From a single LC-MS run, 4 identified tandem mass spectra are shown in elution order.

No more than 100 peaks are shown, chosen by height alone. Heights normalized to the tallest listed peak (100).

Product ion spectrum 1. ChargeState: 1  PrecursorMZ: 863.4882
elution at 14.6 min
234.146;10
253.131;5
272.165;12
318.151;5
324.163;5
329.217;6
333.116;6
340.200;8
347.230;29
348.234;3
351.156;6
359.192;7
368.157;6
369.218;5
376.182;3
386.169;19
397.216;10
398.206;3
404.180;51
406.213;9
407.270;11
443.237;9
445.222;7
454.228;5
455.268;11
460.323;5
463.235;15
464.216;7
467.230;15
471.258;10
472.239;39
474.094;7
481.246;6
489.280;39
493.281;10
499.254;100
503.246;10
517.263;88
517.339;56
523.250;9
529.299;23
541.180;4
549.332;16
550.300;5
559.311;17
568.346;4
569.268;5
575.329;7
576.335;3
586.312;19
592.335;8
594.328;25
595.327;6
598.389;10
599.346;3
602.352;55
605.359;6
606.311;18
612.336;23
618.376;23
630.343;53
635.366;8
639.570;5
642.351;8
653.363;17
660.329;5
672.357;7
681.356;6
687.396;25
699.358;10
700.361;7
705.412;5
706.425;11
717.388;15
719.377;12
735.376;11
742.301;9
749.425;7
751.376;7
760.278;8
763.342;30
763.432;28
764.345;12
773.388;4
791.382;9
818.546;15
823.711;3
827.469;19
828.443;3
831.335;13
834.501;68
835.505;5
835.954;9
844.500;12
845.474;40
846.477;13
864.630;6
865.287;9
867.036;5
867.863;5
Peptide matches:
1. GTSTGIISK (99%)
Chemical formula: C36H66N10O14; Measured neutral mass: 862.481 Da
Annotated peaks: y2 234.146, int. TGI 272.165, y3-H2O 329.217, y3 347.230, y3 M+1 348.234, int. STGI 359.192, a5 376.182, b5-H2O 386.169, b5 404.180, y4 460.323, b6-H2O 499.254, b6 517.263, y5 517.339, a7 602.352, b7-H2O 612.336, y6 618.376, b7 630.343, y7-H2O 687.396, b8-H2O 699.358, b8-H2O M+1 700.361, y7 705.412, b8 717.388, precursor-H2O 845.474, precursor-H2O M+1 846.477

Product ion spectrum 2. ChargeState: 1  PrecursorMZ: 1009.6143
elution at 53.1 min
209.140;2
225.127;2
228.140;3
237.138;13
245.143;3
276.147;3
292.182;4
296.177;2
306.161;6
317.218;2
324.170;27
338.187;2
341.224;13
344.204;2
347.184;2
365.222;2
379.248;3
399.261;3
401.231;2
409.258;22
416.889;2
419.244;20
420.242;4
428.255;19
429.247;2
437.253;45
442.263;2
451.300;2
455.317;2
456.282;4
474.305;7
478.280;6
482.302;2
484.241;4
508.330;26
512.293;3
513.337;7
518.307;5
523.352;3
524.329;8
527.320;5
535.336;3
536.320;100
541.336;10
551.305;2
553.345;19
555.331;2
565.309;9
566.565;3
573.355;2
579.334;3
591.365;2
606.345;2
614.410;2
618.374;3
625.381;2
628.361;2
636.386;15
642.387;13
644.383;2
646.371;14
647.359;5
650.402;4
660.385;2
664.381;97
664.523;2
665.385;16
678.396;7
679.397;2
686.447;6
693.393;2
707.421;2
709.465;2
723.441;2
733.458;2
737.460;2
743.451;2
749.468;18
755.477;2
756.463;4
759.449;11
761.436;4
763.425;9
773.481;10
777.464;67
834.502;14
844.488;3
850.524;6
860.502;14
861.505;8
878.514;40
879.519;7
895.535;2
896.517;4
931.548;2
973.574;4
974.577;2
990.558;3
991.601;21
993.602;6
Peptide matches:
1. HVSLVQLTL (99%)
Chemical formula: C46H80N12O13; Measured neutral mass: 1008.607 Da
Annotated peaks: a2 209.140, int. VQ 228.140, b2 237.138, a3 296.177, b3 324.170, int. LVQ 341.224, int. VSLV 399.261, a4 409.258, b4-H2O 419.244, b4-H2O M+1 420.242, int. SLVQ 428.255, b4 437.253, int. VQLT 442.263, y4-H2O 456.282, a5 508.330, b5-H2O 518.307, b5 536.320, y5 573.355, a6 636.386, b6-H2O 646.371, b6-NH3 647.359, b6 664.381, b6 M+1 665.385, y6 686.447, a7 749.468, y7-H2O 755.477, y7-NH3 756.463, b7-H2O 759.449, y7 773.481, b7 777.464, a8 850.524, b8-H2O 860.502, b8-H2O M+1 861.505, b8 878.514, b8 M+1 879.519, precursor-H2O 991.601

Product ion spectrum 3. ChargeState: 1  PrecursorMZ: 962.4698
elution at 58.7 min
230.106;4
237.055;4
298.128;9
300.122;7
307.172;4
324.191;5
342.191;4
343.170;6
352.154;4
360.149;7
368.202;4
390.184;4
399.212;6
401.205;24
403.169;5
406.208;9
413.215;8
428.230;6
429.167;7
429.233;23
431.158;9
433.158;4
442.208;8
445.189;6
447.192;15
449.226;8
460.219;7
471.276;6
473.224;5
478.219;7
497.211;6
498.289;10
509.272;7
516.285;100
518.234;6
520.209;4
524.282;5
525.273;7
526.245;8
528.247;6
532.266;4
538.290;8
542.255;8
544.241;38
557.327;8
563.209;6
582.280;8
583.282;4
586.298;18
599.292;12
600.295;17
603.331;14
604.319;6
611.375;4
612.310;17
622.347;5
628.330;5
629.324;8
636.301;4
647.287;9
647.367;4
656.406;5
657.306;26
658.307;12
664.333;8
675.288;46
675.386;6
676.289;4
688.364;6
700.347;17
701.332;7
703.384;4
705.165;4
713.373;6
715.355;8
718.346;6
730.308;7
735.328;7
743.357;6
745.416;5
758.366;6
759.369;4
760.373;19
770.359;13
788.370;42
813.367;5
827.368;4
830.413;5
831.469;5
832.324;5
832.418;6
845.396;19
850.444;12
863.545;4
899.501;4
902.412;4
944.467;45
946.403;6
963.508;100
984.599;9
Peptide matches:
1. MLDSPMLGV (99%)
Chemical formula: C41H71N9O13S2; Measured neutral mass: 961.463 Da
Annotated peaks: int. DSP 300.122, int. PML 342.191, int. PMLG 399.212, int. DSPM 431.158, b4 447.192, y5 516.285, b5-H2O 526.245, b5 544.241, y6 603.331, a6 647.287, b6 675.288, b6 M+1 676.289, y7-H2O 700.347, y7 718.346, a7 760.373, b7-H2O 770.359, b7 788.370, b8-H2O 827.368, b8 845.396, precursor-H2O 944.467

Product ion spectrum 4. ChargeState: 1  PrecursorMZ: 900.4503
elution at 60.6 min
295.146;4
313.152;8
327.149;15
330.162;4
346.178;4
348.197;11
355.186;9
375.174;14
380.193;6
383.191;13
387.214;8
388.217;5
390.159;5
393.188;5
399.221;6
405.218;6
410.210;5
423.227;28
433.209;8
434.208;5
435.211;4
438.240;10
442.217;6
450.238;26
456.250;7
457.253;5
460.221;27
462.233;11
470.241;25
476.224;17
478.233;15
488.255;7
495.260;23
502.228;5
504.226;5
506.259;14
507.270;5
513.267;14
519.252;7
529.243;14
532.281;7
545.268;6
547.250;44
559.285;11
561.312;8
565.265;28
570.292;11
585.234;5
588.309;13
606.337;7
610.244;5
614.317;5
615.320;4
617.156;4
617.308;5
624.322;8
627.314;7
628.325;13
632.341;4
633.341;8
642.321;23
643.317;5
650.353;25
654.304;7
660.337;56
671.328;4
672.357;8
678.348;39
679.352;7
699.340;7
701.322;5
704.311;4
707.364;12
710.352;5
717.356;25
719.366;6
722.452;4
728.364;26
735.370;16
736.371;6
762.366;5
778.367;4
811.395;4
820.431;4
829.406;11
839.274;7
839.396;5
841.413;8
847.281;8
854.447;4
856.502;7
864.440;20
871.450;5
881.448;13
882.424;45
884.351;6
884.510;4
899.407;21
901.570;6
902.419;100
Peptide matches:
1. ATTGFSLGF (99%)
Chemical formula: C42H61N9O13; Measured neutral mass: 899.443 Da
Annotated peaks: b4-H2O 313.152, int. FSL 348.197, y4-H2O 405.218, y4 423.227, a5 450.238, b5-H2O 460.221, b5 478.233, b6-H2O 547.250, b6 565.265, y5 570.292, y6 627.314, a7 650.353, b7-H2O 660.337, b7 678.348, b7 M+1 679.352, y7-H2O 710.352, b8-H2O 717.356, y7 728.364, b8 735.370, b8 M+1 736.371, y8-H2O 811.395, y8 829.406, precursor-H2O 882.424

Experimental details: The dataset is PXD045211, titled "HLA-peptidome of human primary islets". Taxon: Homo sapiens. The study asks how interferon-alpha changes the HLA class I peptide repertoire presented by pancreatic beta cells, relevant to type 1 diabetes. This dataset holds the validation arm: HLA-I-bound peptides eluted from untreated primary human islet preparations from two non-diabetic donors, each injected twice. Recorded for this sample: material: pancreatic islets; clinical group: non-diabetic donor; treatment: none (untreated); extract: HLA class I-bound peptides (W6/32 immunoprecipitation). Digestion protocol: none (no protease). Data acquired on timsTOF SCP.